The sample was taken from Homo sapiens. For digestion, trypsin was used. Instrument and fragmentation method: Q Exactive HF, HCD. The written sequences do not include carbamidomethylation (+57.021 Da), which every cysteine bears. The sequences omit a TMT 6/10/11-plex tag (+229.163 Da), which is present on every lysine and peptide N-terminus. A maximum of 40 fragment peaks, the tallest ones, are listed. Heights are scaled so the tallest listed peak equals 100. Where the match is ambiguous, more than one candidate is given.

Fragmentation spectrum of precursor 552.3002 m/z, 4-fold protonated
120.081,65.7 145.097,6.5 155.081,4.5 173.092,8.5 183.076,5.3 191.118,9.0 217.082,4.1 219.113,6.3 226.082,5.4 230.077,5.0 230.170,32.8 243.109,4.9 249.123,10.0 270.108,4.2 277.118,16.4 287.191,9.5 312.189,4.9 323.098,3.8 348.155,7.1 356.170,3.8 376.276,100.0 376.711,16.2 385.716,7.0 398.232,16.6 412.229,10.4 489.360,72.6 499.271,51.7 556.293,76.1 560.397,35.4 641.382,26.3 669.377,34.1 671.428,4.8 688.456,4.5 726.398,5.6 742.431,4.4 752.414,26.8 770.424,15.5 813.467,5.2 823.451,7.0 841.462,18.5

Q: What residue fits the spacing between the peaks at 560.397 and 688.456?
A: The spacing of 128.059 matches glutamine (Q), whose residue mass is 128.059.

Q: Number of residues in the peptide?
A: 17 amino acid residues.

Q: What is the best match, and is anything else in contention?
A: GPDGLTAFEATDNQAIK
Probability correct: 99%

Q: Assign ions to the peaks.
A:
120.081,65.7 [imm F] 145.097,6.5 [int(TA-CO)] 155.081,4.5 [int(TA-H2O)] 173.092,8.5 [int(TA)] 183.076,5.3 [n/a] 191.118,9.0 [int(AF-CO)] 217.082,4.1 [int(TD)] 219.113,6.3 [int(AF)] 226.082,5.4 [n/a] 230.077,5.0 [int(DN)] 230.170,32.8 [cleaved tag] 243.109,4.9 [int(NQ)] 249.123,10.0 [int(FE-CO)] 270.108,4.2 [int(PDG)] 277.118,16.4 [int(FE)] 287.191,9.5 [b1] 312.189,4.9 [n/a] 323.098,3.8 [n/a] 348.155,7.1 [int(AFE)] 356.170,3.8 [n/a] 376.276,100.0 [y1] 376.711,16.2 [n/a] 385.716,7.0 [n/a] 398.232,16.6 [n/a] 412.229,10.4 [n/a] 489.360,72.6 [y2] 499.271,51.7 [b3] 556.293,76.1 [b4] 560.397,35.4 [y3] 641.382,26.3 [a5] 669.377,34.1 [b5] 671.428,4.8 [y4-NH3] 688.456,4.5 [y4] 726.398,5.6 [n/a] 742.431,4.4 [a6] 752.414,26.8 [b6-H2O] 770.424,15.5 [b6] 813.467,5.2 [a7] 823.451,7.0 [b7-H2O] 841.462,18.5 [b7]